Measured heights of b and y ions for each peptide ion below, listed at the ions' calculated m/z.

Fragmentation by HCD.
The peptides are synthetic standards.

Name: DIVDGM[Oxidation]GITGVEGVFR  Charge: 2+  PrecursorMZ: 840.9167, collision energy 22
<peaks>
{175.119, 8} "y(1)"
{229.118, 40} "b(2)"
{322.187, 30} "y(2)"
{328.187, 17} "b(3)"
{421.256, 3} "y(3)"
{443.214, 9} "b(4)"
{478.277, 26} "y(4)"
{500.235, 7} "b(5)"
{607.320, 38} "y(5)"
{619.814, 11} "y(12)^2"
{647.271, 17} "b(6)"
{677.327, 26} "y(13)^2"
{704.292, 11} "b(7)"
{706.388, 7} "y(6)"
{726.861, 75} "y(14)^2"
{763.410, 47} "y(7)"
{783.403, 3} "y(15)^2"
{817.376, 29} "b(8)"
{864.457, 100} "y(8)"
{918.424, 13} "b(9)"
{975.445, 4} "b(10)"
{977.541, 11} "y(9)"
{1034.563, 48} "y(10)"
{1074.514, 13} "b(11)"
{1181.598, 11} "y(11)"
{1203.556, 7} "b(12)"
{1238.620, 25} "y(12)"
{1260.578, 1} "b(13)"
{1353.647, 46} "y(13)"
{1359.646, 10} "b(14)"
{1452.715, 7} "y(14)"
{1506.714, 4} "b(15)"
</peaks>

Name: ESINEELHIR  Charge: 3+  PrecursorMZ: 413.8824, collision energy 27
<peaks>
{175.119, 17} "y(1)"
{213.135, 13} "y(3)^2"
{217.082, 4} "b(2)"
{269.677, 11} "y(4)^2"
{288.203, 23} "y(2)"
{334.198, 9} "y(5)^2"
{398.719, 20} "y(6)^2"
{425.262, 43} "y(3)"
{455.741, 100} "y(7)^2"
{512.283, 12} "y(8)^2"
{538.346, 32} "y(4)"
{555.799, 5} "y(9)^2"
{667.389, 38} "y(5)"
{796.431, 12} "y(6)"
{910.474, 12} "y(7)"
</peaks>

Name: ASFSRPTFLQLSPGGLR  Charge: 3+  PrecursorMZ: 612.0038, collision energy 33
<peaks>
{159.076, 8} "b(2)"
{175.119, 12} "y(1)"
{250.153, 29} "y(5)^2"
{293.669, 4} "y(6)^2"
{345.224, 3} "y(3)"
{402.246, 16} "y(4)"
{447.727, 6} "b(8)^2"
{499.299, 100} "y(5)"
{504.269, 10} "b(9)^2"
{549.278, 10} "b(5)"
{568.298, 8} "b(10)^2"
{586.331, 84} "y(6)"
{624.840, 3} "b(11)^2"
{699.415, 59} "y(7)"
{721.417, 2} "y(13)^2"
{747.378, 10} "b(7)"
{764.933, 10} "y(14)^2"
{827.473, 27} "y(8)"
{830.446, 10} "b(16)^2"
{838.468, 19} "y(15)^2"
{881.984, 5} "y(16)^2"
{894.447, 42} "b(8)"
{940.557, 3} "y(9)"
{1007.531, 31} "b(9)"
{1135.589, 28} "b(10)"
{1248.674, 2} "b(11)"
{1335.706, 2} "b(12)"
</peaks>